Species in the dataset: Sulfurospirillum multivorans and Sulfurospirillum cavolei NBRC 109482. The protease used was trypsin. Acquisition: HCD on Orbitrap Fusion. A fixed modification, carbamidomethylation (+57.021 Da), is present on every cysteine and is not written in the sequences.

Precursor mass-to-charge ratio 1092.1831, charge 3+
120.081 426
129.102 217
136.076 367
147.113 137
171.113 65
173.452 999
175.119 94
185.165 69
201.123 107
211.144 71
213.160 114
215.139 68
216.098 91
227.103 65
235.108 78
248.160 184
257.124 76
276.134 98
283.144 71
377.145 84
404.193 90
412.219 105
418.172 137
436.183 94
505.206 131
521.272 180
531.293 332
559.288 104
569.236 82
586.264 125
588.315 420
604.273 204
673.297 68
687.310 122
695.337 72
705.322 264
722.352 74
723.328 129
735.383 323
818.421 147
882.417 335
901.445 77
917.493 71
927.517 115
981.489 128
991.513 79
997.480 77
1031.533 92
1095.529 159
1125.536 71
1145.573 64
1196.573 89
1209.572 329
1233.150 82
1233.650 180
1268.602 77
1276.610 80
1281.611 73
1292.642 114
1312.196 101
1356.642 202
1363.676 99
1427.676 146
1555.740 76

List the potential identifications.
GGYGTSVTPVSQFYFQQAFNNVM(+15.99)FGPWTK - 99%

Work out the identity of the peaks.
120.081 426 immonium F
129.102 217 y1-18
136.076 367 immonium Y
147.113 137 y1
171.113 65 ?
173.452 999 ?
175.119 94 ?
185.165 69 ?
201.123 107 int(VT)
211.144 71 ?
213.160 114 ?
215.139 68 ?
216.098 91 int(SQ)
227.103 65 ?
235.108 78 ?
248.160 184 y2
257.124 76 int(QQ)
276.134 98 int(QF)
283.144 71 ?
377.145 84 ?
404.193 90 int(FQQ)
412.219 105 int(PVSQ)
418.172 137 b5-18
436.183 94 b5
505.206 131 b6-18
521.272 180 ?
531.293 332 y4
559.288 104 int(PVSQF)
569.236 82 ?
586.264 125 int(QFYF)
588.315 420 y5
604.273 204 b7-18
673.297 68 ?
687.310 122 ?
695.337 72 a8
705.322 264 b8-18
722.352 74 int(PVSQFY)
723.328 129 b8
735.383 323 y6
818.421 147 y7-64
882.417 335 y7
901.445 77 b10-18
917.493 71 y8-64
927.517 115 ?
981.489 128 y8
991.513 79 ?
997.480 77 ?
1031.533 92 y9-64
1095.529 159 y9
1125.536 71 ?
1145.573 64 y10-64
1196.573 89 ?
1209.572 329 y10
1233.150 82 ?
1233.650 180 ?
1268.602 77 ?
1276.610 80 y21^2+
1281.611 73 b13
1292.642 114 y11-64
1312.196 101 ?
1356.642 202 y11
1363.676 99 y12-64
1427.676 146 y12
1555.740 76 y13

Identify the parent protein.
Oxaloacetate decarboxylase alpha chain (SMUL_0789, A0AA86E1R8, Sulfurospirillum multivorans), residues 343 to 371.